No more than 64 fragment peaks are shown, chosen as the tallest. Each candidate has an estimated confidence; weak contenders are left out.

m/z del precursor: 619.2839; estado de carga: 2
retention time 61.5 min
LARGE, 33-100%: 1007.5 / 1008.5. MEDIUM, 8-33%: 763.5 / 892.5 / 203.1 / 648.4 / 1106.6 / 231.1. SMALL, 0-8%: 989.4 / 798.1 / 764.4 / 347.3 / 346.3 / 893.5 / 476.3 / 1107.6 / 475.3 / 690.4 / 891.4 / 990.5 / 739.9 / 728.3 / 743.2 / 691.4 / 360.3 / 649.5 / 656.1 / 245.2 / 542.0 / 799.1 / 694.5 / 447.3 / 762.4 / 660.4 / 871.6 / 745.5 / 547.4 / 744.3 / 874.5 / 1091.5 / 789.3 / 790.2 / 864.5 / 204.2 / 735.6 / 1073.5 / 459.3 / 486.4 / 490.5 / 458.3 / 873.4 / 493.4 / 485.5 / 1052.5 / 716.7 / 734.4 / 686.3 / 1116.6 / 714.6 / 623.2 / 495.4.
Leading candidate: MVDEDTAESIK
Est. probability: 99%
Elemental formula: C50H84N12O22S
Theoretical neutral mass: 1236.5544 Da
Mass error: -0.9 ppm
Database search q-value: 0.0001
Residues whose order the peaks leave open: S9-K11
Matched peaks:
347.3  y3
476.3  y4
648.4  y6
763.5  y7
892.5  y8
1007.5  y9
1106.6  y10
231.1  b2
346.3  b3
475.3  b4
691.4  b6
891.4  b8
203.1  a2
649.5  y6 iso1
764.4  y7 iso1
893.5  y8 iso1
1008.5  y9 iso1
1107.6  y10 iso1

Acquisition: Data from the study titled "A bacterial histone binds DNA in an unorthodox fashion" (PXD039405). Conditions of this sample: organism: Bdellovibrio bacteriovorus; material: cells; extract: sucrose gradient top fraction (soluble cytosolic proteins); method: LTQ Orbitrap Velos, CID, 120 min stepped gradient. Proteins were proteolysed with trypsin. The fragments were produced by CID. The fragment scans are low resolution (about ±0.5 m/z).